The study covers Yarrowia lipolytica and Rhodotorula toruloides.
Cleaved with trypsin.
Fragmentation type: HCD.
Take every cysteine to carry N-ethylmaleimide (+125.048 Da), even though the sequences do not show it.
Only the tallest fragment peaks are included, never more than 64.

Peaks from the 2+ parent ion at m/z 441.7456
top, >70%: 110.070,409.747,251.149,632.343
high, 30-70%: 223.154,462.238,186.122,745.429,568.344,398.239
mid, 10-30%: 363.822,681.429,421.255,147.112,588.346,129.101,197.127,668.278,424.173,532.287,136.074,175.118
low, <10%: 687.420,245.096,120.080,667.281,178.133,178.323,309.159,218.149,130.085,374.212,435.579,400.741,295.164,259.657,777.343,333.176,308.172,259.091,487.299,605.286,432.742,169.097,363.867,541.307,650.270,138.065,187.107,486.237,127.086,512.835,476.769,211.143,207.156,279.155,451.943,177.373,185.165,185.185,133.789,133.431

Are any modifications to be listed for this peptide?
Yes. Modification entry: oxidation on M6.

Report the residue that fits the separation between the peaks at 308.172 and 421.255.
A residue mass of 113.084, that of leucine or isoleucine (L/I), matches the observed gap of 113.083.

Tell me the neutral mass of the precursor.
881.477 Da, which is the difference m/z − 1.00728 multiplied by 2.

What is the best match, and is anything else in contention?
  HLGLPM[Oxidation]AK, probability 0.99

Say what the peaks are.
- 110.070: Imm-H
- 129.101: y1-H2O
- 130.085: y1-NH3
- 147.112: y1
- 211.143: int(LP)
- 218.149: y2
- 223.154: a2
- 245.096: int(PM[Oxidation])
- 251.149: b2
- 259.657: b5^2+
- 308.172: b3
- 333.176: b6^2+
- 398.239: y4-CH4SO
- 409.747: parent-CH4SO^2+
- 421.255: b4
- 432.742: parent-H2O^2+
- 462.238: y4
- 568.344: y6-CH4SO
- 632.343: y6
- 681.429: y7-CH4SO
- 745.429: y7

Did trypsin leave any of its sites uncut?
Count: 0.

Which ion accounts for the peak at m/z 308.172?
Peak m/z 308.172 -> b3: the first 3 residues (HLG), charge 1+.